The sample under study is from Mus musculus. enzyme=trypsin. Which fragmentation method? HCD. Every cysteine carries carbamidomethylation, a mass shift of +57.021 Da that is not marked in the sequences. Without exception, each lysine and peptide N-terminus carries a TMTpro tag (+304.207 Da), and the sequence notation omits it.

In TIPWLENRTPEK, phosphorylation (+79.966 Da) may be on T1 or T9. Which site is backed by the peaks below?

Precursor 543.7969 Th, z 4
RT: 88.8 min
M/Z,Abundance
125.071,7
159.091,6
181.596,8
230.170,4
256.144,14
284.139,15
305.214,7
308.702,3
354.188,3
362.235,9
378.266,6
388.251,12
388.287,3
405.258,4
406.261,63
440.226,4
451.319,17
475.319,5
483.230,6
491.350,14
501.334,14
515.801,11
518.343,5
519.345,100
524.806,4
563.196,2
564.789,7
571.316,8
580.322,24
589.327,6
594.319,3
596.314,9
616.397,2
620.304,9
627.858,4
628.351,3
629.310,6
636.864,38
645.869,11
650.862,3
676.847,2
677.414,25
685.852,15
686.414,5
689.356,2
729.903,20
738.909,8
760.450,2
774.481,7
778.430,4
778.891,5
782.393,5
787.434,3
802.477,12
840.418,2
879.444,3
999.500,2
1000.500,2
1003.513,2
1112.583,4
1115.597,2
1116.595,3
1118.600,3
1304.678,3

The modification is assigned to T9: TIPWLENRT[Phospho]PEK. The site that agrees with b1 at 406.261, b2 at 519.345 and y8(2+) at 685.852 is T9 and not T1.

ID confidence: firm, 99%
Marked peaks:
immonium W: 159.091
internal-PW-28: 256.144
internal-PW: 284.139
whole tag: 305.214
a1: 378.266
b1: 406.261
y1: 451.319
a2: 491.350
b2-18: 501.334
y6-98(2+): 515.801
b2: 519.345
y6(2+): 564.789
y7-98(2+): 580.322
b3: 616.397
y7-18(2+): 620.304
y7(2+): 629.310
y8-98(2+): 636.864
y8-18(2+): 676.847
y3: 677.414
y8(2+): 685.852
y9-98(2+): 729.903
y4-98: 760.450
a4: 774.481
y10-98(2+): 778.430
y9(2+): 778.891
b4: 802.477
y4-18: 840.418